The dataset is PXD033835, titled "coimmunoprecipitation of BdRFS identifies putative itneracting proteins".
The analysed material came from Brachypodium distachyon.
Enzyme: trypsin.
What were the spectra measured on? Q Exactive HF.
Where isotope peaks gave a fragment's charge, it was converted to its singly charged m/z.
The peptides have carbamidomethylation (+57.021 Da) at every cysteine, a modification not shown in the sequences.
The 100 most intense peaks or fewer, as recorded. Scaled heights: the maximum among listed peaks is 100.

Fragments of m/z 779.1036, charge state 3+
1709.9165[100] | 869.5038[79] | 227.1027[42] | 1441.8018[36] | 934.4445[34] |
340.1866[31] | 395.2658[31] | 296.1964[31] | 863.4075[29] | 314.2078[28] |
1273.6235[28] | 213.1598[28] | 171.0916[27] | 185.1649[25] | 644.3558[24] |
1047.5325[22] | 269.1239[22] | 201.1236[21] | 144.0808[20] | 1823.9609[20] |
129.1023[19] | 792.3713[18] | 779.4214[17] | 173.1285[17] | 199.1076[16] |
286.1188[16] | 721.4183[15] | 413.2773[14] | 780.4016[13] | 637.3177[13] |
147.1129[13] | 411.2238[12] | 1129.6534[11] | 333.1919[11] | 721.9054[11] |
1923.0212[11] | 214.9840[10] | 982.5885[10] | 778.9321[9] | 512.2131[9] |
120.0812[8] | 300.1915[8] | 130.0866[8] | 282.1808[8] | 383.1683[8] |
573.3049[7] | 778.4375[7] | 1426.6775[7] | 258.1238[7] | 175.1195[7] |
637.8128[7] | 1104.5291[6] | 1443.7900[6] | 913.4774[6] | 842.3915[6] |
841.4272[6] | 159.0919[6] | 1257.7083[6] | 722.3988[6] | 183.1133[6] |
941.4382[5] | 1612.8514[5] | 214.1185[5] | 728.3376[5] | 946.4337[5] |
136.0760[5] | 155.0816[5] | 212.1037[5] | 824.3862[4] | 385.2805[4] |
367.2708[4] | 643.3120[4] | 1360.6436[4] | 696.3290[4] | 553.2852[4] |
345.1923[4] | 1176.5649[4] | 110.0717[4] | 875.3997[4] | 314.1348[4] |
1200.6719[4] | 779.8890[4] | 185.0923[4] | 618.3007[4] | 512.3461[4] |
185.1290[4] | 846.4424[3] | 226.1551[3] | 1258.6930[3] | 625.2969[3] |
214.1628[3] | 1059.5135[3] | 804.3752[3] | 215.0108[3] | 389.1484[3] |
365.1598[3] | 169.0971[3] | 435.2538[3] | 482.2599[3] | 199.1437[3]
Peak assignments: F immonium 120.0812; int(PG) 155.0816; int(VT-CO) 173.1285; y1+ 175.1195; int(VT-H2O) 183.1133; int(PS) 185.0923; a2+ 185.1649; int(VV) 199.1437; int(VT) 201.1236; int(NP) 212.1037; b2+ 213.1598; int(VN) 214.1185; b2+ iso1 214.1628; int(PK) 226.1551; int(NPG) 269.1239; int(VTV-H2O) 282.1808; b3-H2O+ 296.1964; int(VTV) 300.1915; b3+ 314.2078; int(NPGN) 383.1683; a4+ 385.2805; b4-H2O+ 395.2658; b4+ 413.2773; y7++ 435.2538; b5+ 512.3461; int(PSGAFI) 573.3049; y5+ 644.3558; y7+ 869.5038; y8+ 982.5885; y9+ 1129.6534; y11+ 1257.7083; y13+ 1441.8018; y15+ 1612.8514; y16+ 1709.9165; y17+ 1823.9609; y18+ 1923.0212
Putative IDs:
* LVTVVNPGNPSGAFIPKPMLQR	secure
Modified residues: none
Molecular formula: C106H175N29O28S
Mass error: +0.3 ppm
Cleavages seen: 13 of 21
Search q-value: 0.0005
Protein match: Aminotransferase class I/classII large domain-containing protein (LOC100840219, I1HCK8)
Location: 168-189
Taxon: Brachypodium distachyon
Precursor neutral mass: 2334.289 Da
Stretches of unproven order: L1-V2, G8-N9, P10-S11, G12-A13, P16-K17, P18-Q21